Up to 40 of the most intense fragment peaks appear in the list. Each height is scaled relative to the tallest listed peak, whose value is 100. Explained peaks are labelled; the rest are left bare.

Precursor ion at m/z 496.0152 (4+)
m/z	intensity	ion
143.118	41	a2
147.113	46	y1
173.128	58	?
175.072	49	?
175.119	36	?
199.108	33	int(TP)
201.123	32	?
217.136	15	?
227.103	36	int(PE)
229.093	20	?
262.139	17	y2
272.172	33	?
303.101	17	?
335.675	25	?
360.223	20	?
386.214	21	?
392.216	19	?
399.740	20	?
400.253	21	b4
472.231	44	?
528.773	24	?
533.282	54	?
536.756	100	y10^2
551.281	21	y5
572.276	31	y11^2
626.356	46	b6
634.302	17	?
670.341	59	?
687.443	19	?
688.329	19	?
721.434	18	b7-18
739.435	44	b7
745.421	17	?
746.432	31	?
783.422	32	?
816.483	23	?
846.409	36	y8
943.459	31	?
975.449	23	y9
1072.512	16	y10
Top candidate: GIKTPEIVAPESAHAAFDK
Confidence: secure
Mods: none; Formula: C89H141N23O28; Mass error: +0.0 ppm; Backbone bonds with an ion: 10 of 18; Protein: Sphingosine-1-phosphate lyase 1 (Sgpl1, Q8R0X7); Protein positions: 229-247; Protein's organism: Mus musculus

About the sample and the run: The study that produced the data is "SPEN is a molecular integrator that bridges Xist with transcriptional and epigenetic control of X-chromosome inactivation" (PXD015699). Sample organism: Mus musculus. Sample details: material: nuclear extract; extract: GFP-trap immunoprecipitate. Peptides were generated by digestion with trypsin. These are HCD spectra acquired on Q Exactive HF-X.